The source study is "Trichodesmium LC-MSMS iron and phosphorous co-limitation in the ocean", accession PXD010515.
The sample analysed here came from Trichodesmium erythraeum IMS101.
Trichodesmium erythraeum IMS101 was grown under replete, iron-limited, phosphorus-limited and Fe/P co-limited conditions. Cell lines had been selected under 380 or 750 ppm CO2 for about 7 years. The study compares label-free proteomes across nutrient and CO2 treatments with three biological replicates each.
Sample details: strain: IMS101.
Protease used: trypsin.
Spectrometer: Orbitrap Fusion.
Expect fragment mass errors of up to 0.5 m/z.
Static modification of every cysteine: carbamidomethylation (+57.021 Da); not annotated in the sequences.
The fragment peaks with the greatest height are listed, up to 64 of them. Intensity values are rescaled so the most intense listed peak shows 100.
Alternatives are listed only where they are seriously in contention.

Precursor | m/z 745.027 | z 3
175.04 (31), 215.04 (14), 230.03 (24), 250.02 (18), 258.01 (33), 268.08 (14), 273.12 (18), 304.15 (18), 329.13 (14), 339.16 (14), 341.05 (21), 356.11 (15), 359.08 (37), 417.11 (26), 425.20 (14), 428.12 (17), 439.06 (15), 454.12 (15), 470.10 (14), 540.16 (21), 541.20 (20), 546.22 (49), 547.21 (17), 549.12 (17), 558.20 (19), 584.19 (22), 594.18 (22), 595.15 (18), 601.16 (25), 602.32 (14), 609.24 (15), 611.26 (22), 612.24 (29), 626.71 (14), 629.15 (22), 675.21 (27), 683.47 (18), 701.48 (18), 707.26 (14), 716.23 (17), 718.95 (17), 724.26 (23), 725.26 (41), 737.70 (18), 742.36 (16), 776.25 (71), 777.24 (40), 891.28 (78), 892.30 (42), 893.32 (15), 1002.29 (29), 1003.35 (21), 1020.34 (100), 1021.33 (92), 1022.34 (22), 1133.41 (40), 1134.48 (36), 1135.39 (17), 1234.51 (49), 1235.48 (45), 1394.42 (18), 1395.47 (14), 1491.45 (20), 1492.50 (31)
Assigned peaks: y1 = 175.04 | y2 = 304.15 | a4 = 329.13 | b4-18 = 339.16 | y3 = 417.11 | b5-17 = 454.12 | b6-18 = 540.16 | y4 = 546.22 | y4 isotope = 547.21 | b6 = 558.20 | b7-18 = 611.26 | b7-17 = 612.24 | b7 = 629.15 | y5 = 675.21 | b8-18 = 724.26 | b8-17 = 725.26 | b8 = 742.36 | y6 = 776.25 | y6 isotope = 777.24 | y7 = 891.28 | y7 isotope = 892.30 | y8-18 = 1002.29 | y8 = 1020.34 | y9 = 1133.41 | y9 isotope = 1134.48 | y10 = 1234.51 | y10 isotope = 1235.48 | y11 = 1394.42 | y11 isotope = 1395.47 | y12 = 1491.45
Likeliest peptide: AALTNSAIPCTLEDTEEIER
Assignment confidence: secure
Mods: only the fixed ones | Formula: C92H153N25O37S | Calculated monoisotopic mass: 2232.0580 Da | Explained intensity: 58% | Bonds covered: 14 of 19 | Protein's organism: Trichodesmium erythraeum | Observed mass: 2232.059 Da